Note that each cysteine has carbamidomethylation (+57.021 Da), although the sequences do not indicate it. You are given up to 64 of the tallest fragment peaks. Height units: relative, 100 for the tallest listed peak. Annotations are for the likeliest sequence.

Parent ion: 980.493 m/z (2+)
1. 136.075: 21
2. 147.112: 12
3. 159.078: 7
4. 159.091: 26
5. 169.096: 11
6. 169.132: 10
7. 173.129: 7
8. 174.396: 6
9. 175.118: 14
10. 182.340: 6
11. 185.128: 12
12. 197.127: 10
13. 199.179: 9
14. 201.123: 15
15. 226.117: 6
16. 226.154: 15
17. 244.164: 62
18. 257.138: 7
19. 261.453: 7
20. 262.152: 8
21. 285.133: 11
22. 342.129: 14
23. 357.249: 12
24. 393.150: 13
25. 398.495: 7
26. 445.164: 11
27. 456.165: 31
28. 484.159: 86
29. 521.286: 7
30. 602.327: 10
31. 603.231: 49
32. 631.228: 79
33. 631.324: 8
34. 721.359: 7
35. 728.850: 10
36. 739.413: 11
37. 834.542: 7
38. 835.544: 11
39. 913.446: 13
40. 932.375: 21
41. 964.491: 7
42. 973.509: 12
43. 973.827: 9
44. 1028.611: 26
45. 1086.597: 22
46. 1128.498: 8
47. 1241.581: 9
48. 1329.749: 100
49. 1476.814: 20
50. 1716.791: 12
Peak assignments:
- 147.11: y1
- 159.08: a2
- 169.13: internal PV-CO
- 197.13: internal PV
- 226.15: y2-H2O
- 244.16: y2
- 257.14: internal HF-CO
- 285.13: internal HF
- 357.25: y3
- 445.16: internal CHF
- 456.17: a4
- 484.16: b4
- 603.23: a5
- 631.23: b5
- 932.38: b8
- 1028.61: y9
- 1128.50: b10
- 1241.58: b11
- 1329.75: y12
- 1476.81: y13
- 1716.79: b15
Candidate: DACHFPGFPVLQSFLPK
Confidence in the match: 0.99
Formula: C93H134N22O23S; Calculated mass: 1958.9713 Da; Share of listed intensity explained: 65%; Cleavages seen: 8 of 16; Protein match: WD repeat and FYVE domain-containing protein 3 (WDFY3, Q8IZQ1); Protein positions: 1749-1765; Organism: Homo sapiens; Observed mass: 1958.971 Da; Order taken from the database: D1-H4, P6-F8, P9-V10, Q12-F14

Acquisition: The sample originates from Homo sapiens. Acquisition was done on Q Exactive.